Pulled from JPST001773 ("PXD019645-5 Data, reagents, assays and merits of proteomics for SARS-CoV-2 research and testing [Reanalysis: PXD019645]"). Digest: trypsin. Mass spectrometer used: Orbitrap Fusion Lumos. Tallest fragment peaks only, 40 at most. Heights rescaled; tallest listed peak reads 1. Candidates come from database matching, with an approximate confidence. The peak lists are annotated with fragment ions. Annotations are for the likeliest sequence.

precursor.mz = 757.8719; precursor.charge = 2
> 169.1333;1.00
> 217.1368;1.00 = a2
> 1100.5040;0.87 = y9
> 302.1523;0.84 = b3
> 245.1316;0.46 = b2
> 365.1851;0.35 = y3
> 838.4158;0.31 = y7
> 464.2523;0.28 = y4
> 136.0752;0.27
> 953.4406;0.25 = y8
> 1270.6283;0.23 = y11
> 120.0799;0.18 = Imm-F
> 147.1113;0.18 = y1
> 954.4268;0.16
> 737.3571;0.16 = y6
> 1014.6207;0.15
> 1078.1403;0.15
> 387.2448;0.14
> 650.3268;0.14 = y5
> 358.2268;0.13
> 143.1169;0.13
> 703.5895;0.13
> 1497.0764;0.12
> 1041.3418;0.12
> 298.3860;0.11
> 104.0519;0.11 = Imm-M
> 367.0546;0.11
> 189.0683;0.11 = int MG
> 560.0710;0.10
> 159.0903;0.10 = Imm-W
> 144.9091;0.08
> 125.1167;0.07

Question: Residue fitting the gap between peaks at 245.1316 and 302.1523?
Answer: Spacing 57.0207 -> glycine (G), residue mass 57.0215.

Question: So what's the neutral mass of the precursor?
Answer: Applying (m/z − 1.00728) × 2 yields 1513.729 Da.

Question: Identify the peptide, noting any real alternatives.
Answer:
- LMGIFDTSWVSMK (0.99)

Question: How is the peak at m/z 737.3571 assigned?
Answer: What appears at m/z 737.3571 is y6, namely the last 6 residues (SWVSMK), charge 1+.

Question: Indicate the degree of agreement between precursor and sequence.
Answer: That is an error of -1.1 ppm, since the calculated m/z is 757.8727.

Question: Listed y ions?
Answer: y1, y3, y4, y5, y6, y7, y8, y9 and y11.